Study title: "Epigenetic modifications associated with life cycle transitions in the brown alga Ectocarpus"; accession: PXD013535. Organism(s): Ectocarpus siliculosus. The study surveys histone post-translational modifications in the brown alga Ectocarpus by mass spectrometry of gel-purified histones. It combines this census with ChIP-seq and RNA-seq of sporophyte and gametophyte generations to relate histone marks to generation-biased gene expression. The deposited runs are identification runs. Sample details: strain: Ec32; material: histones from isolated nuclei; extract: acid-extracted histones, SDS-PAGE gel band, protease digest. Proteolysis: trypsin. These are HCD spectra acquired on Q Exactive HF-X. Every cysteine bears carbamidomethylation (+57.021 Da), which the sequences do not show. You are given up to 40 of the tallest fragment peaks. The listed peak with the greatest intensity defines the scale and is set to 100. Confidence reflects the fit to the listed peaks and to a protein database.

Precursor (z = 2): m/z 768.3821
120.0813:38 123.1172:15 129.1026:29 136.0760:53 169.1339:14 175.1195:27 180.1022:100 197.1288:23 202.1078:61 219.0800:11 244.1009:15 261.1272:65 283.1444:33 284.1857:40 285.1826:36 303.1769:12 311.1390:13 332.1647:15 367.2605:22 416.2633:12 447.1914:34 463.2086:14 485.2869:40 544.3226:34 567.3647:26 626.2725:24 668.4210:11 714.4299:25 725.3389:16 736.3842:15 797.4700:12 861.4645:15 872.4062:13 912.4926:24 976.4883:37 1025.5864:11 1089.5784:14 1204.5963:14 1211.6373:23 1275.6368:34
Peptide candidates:
  LM[Oxidation]ADIDM[Oxidation]GLGALQR | confident
Backbone bonds with an ion: 10 of 13
From protein: peptidylprolyl isomerase (CYN, D8LET7)
Precursor neutral mass: 1534.750 Da
Order not shown by the fragments: L1-M2, G8-L9, G10-A11
Assignments: y1 at 175.1195, b2-CH4SO at 197.1288, b2 at 261.1272, y2 at 303.1769, b3 at 332.1647, y3 at 416.2633, b4 at 447.1914, y5 at 544.3226, y7 at 714.4299, precursor-CH4SO²⁺ at 736.3842, y8-CH4SO at 797.4700, y8 at 861.4645, y9-CH4SO at 912.4926, y9 at 976.4883, y10 at 1089.5784, y11 at 1204.5963, y12-CH4SO at 1211.6373, y12 at 1275.6368